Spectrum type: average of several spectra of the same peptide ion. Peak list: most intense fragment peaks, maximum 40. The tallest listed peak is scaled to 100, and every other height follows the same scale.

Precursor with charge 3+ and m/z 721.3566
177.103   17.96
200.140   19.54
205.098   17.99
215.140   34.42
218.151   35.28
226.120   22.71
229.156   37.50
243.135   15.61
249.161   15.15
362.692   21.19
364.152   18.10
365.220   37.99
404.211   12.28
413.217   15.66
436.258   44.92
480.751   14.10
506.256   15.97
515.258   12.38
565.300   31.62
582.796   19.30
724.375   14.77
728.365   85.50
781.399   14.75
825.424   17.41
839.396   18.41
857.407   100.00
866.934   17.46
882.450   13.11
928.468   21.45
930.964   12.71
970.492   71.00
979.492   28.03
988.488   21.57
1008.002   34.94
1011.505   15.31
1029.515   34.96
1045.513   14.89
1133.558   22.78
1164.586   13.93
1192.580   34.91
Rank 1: FGPQIRNDTYLEYEAFAK (almost certain, 99%)
Elemental formula: C100H144N24O30
Calculated mass: 2161.0480 Da
Matched intensity: 80%
Protein: Nucleoside-specific channel-forming protein Tsx (tsx, P0A927)
Location: 49-66
Protein's organism: Escherichia coli
Order taken from the database: I5-D8, A17-K18
Fragment assignments:
177.103   17.96 "a(2)"
200.140   19.54 "y(2)-H2O"
205.098   17.99 "b(2)"
215.140   34.42 "int(LE-CO)"
218.151   35.28 "y(2)"
226.120   22.71 "int(PQ)"
229.156   37.50 "unassigned"
243.135   15.61 "int(LE)"
249.161   15.15 "unassigned"
362.692   21.19 "unassigned"
364.152   18.10 "int(YEA)"
365.220   37.99 "y(3)"
404.211   12.28 "unassigned"
413.217   15.66 "unassigned"
436.258   44.92 "y(4)"
480.751   14.10 "unassigned"
506.256   15.97 "b(9)-H2O²⁺"
515.258   12.38 "b(9)²⁺"
565.300   31.62 "y(5)"
582.796   19.30 "unassigned"
724.375   14.77 "int(PQIRND)"
728.365   85.50 "y(6)"
781.399   14.75 "unassigned"
825.424   17.41 "unassigned"
839.396   18.41 "y(7)-H2O"
857.407   100.00 "y(7)"
866.934   17.46 "y(14)²⁺"
882.450   13.11 "unassigned"
928.468   21.45 "b(8)"
930.964   12.71 "y(15)²⁺"
970.492   71.00 "y(8)"
979.492   28.03 "y(16)²⁺"
988.488   21.57 "unassigned"
1008.002   34.94 "y(17)²⁺"
1011.505   15.31 "b(9)-H2O"
1029.515   34.96 "b(9)"
1045.513   14.89 "unassigned"
1133.558   22.78 "y(9)"
1164.586   13.93 "a(10)"
1192.580   34.91 "b(10)"

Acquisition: Sample origin: Escherichia coli. MS/MS fragmentation: HCD.